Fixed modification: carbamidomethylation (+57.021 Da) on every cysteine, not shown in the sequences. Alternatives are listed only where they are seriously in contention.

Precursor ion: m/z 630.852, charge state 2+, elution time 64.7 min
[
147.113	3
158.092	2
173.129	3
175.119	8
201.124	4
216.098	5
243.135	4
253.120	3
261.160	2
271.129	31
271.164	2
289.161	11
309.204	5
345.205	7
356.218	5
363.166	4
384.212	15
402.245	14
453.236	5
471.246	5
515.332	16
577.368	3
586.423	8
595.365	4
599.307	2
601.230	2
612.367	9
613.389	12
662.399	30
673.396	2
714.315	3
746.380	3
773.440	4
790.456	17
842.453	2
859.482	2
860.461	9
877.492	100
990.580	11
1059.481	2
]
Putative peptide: [+27.9949]-ELISQFLLNR
Estimated confidence: probable
Elemental formula: C57H93N15O17
Protein match: Alpha-1-antitrypsin 1-4 (Serpina1d, Q00897)
Protein positions: 288-297
Species: Mus musculus
Stretches of unproven order: E1-L2
Matched peaks: 175.119 = y1, 289.161 = y2, 402.245 = y3, 515.332 = y4, 662.399 = y5, 790.456 = y6, 877.492 = y7, 990.580 = y8, 271.129 = b2, 384.212 = b3, 471.246 = b4, 599.307 = b5, 746.380 = b6, 158.092 = y1-NH3, 773.440 = y6-NH3, 859.482 = y7-H2O, 860.461 = y7-NH3, 253.120 = b2-H2O, 453.236 = b4-H2O, 243.135 = a2, 356.218 = a3, 173.129 = int. IS-CO, 201.124 = int. IS, 216.098 = int. SQ, 261.160 = int. FL, 363.166 = int. SQF

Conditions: Biological source: Mus musculus. Conditions of this sample: genotype: wild type; material: platelet releasate; treatment: thrombin 0.5 U/ml; time: 5 min; sex: male. Proteins were digested with trypsin. Instrument: Q Exactive HF, HCD.